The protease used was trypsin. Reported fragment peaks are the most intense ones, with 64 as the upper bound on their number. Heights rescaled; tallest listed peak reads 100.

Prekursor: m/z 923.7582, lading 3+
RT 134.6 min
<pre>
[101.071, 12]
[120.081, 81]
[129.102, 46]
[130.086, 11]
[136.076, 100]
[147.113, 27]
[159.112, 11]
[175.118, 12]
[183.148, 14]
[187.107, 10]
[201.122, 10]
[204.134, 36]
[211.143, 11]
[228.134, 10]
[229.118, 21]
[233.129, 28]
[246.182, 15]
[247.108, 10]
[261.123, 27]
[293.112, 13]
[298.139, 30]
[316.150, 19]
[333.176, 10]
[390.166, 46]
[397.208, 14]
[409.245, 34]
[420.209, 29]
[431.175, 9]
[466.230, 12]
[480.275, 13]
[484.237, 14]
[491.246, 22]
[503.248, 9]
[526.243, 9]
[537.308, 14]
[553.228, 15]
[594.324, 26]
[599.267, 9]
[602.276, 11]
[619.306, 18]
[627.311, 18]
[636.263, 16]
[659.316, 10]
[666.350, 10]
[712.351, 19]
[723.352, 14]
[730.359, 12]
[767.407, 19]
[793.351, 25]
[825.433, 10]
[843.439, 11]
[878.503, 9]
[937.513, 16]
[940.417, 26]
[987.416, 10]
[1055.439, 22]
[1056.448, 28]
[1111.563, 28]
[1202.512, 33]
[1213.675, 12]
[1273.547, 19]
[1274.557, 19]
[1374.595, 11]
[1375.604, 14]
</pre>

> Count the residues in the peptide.
24 residues.

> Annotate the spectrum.
y1 +K at 147.113, y2 +G at 204.134, y3 +E at 333.176, y4 +S at 420.209, y5 +A at 491.246, y6 +Q at 619.306, y7 +C(pam) at 793.351, y8 +F at 940.417, y9 +D at 1055.439, y10 +F at 1202.512, y11 +A at 1273.547, y12 +T at 1374.595, b2 +LD at 229.118, b3 +S at 316.150, b7 at 730.359, b8 +L at 843.439, y1-18 at 129.102, y1-17 at 130.086, y2-17 at 187.107, y6-17 at 602.276, b3-18 at 298.139, b4-18 at 397.208, b7-18 at 712.351, b8-18 at 825.433, a2 at 201.122, int LP-28 at 183.148, int LP at 211.143, int PY-28 at 233.129, int PY at 261.123, int YE at 293.112, int PYE at 390.166, int DSVE at 431.175, int LPYE at 503.248, int PYEY at 553.228, Imm-Q at 101.071, Imm-F at 120.081, Imm-Y at 136.076, y9+i at 1056.448, y11+i at 1274.557, y12+i at 1375.604

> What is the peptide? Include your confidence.
LDSVESVLPYEYTAFDFC(pam)QASEGK
Match confidence: very likely

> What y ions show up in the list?
y1, y2, y3, y4, y5, y6, y7, y8, y9, y10, y11 and y12.